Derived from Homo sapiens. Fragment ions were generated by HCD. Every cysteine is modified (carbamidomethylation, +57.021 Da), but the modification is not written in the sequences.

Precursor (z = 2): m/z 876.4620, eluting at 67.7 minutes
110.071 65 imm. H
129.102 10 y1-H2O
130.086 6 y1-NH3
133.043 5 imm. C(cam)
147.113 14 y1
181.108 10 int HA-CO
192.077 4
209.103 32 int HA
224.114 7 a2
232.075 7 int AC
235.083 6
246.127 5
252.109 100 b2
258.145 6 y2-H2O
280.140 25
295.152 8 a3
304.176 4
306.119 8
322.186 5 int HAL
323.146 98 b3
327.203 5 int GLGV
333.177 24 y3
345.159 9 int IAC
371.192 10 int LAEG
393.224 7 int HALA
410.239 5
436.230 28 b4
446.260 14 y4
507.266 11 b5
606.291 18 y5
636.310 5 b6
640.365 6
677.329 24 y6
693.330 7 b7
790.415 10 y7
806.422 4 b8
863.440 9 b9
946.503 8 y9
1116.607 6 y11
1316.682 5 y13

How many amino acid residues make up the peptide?
Residues: 17.

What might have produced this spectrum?
(carb)-AHALAEGLGVIACIGEK
ID confidence: confident, 99%
Other contenders: none